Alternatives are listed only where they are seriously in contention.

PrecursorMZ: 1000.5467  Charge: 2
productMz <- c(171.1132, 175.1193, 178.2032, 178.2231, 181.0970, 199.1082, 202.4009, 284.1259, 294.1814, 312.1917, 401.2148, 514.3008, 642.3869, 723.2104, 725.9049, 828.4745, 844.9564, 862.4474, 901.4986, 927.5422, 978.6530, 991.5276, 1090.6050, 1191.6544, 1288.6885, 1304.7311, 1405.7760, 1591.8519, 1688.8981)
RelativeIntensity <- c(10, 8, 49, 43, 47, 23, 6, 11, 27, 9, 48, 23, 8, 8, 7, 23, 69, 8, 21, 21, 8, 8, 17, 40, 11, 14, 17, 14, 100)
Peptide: PTLPGETLTYVWKIPER, probability 99%
Matched intensity: 78% | Cleavages seen: 12 of 16 | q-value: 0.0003 | Peptide ends: one end was not made by the enzyme
Fragment annotation: y(1) +R (175.1193) | y(3) +PE (401.2148) | y(4) +I (514.3008) | y(6) +WK (828.4745) | y(7) +V (927.5422) | y(8) +Y (1090.6050) | y(9) +T (1191.6544) | y(10) +L (1304.7311) | y(11) +T (1405.7760) | y(13) +GE (1591.8519) | y(14) +P (1688.8981) | y(14)^2 (844.9564) | y(15)^2 +L (901.4986) | b(2) +PT (199.1082) | b(3) +L (312.1917) | b(2)-18 (181.0970) | b(3)-18 (294.1814) | a(2) (171.1132) | internal-PGE (284.1259)

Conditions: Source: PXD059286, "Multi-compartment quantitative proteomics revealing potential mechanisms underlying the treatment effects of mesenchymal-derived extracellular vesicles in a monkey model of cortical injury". Source organism: Macaca mulatta. Recorded for this sample: material: depleted plasma; health: cortical injury of primary motor cortex; time: 14 days after injury (before second infusion). The protease here was trypsin. Instrument: Orbitrap Fusion Lumos; fragmentation: HCD.